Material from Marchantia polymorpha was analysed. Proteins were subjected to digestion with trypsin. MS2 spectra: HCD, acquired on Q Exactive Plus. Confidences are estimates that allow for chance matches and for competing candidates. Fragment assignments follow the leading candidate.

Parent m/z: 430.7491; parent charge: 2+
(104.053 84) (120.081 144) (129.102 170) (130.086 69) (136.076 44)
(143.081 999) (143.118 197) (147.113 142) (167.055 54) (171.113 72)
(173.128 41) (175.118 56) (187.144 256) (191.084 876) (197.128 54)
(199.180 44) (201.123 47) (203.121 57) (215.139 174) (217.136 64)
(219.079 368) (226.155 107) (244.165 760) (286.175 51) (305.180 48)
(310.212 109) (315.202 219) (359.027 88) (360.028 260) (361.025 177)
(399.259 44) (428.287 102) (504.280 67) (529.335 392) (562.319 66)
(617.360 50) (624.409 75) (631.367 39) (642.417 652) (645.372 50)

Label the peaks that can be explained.
147.113  y1
244.165  y2
315.202  y3
428.287  y4
529.335  y5
642.417  y6
219.079  b2
129.102  y1-H2O
130.086  y1-NH3
226.155  y2-H2O
624.409  y6-H2O
191.084  a2
187.144  LT-CO internal
197.128  LT-H2O internal
215.139  LT internal
286.175  TLA internal
399.259  LTLA internal
104.053  imm. M

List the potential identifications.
{"SMLTLAPK": "99%"}

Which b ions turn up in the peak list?
b2.

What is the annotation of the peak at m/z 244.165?
The peak at m/z 244.165 is the ion y2, which here means the last 2 residues (PK), charge 1+.